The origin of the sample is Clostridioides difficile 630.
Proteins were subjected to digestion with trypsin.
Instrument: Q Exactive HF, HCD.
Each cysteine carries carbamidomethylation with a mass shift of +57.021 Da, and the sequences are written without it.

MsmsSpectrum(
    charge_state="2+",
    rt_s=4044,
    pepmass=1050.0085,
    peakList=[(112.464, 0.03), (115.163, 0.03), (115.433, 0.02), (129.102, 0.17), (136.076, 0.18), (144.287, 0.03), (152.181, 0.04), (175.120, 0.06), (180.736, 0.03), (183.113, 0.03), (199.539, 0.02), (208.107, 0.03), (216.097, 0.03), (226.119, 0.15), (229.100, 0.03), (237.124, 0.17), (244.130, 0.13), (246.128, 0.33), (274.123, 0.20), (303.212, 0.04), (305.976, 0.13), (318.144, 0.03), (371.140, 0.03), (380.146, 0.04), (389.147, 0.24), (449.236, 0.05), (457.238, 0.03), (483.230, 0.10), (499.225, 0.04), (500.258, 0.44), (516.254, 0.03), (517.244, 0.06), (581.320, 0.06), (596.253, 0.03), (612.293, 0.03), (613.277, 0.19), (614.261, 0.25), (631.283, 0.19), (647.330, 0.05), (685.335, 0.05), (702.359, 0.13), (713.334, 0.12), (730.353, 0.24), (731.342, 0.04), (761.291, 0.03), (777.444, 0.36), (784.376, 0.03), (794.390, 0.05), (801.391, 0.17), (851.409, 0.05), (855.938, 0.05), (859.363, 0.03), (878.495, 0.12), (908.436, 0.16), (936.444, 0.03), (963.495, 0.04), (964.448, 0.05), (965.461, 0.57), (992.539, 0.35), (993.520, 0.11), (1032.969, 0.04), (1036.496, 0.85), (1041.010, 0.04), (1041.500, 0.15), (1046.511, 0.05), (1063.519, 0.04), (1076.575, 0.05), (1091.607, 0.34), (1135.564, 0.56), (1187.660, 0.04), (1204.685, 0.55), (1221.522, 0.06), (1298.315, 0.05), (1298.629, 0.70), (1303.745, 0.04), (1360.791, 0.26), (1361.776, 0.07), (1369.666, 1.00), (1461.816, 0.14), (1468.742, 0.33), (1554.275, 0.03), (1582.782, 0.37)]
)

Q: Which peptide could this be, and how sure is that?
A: CLDKNVAYVAGGGFFPNGGR (0.99)

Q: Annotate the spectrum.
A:
175.120 → y1+
500.258 → y5+
647.330 → y6+
794.390 → y7+
851.409 → y8+
908.436 → y9+
965.461 → y10+
483.230 → y10++
1036.496 → y11+
1135.564 → y12+
1298.629 → y13+
1369.666 → y14+
685.335 → y14++
1468.742 → y15+
1582.782 → y16+
855.938 → y17++
274.123 → b2+
389.147 → b3+
517.244 → b4+
631.283 → b5+
730.353 → b6+
801.391 → b7+
964.448 → b8+
1063.519 → b9+
371.140 → b3-H2O+
499.225 → b4-H2O+
613.277 → b5-H2O+
614.261 → b5-NH3+
713.334 → b6-NH3+
784.376 → b7-NH3+
1046.511 → b9-NH3+
246.128 → a2+
702.359 → a6+
1041.010 → precursor-H2O++
1041.500 → precursor-NH3++
244.130 → int DK
457.238 → int DKNV
136.076 → imm(Y)

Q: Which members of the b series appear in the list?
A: b2, b3, b4, b5, b6, b7, b8 and b9.

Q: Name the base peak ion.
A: mz=1369.666; ion=y14+; description=the last 14 residues (AYVAGGGFFPNGGR), charge 1+

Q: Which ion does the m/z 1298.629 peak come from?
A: m/z 1298.629 is identified as y13+, representing the last 13 residues (YVAGGGFFPNGGR), charge 1+.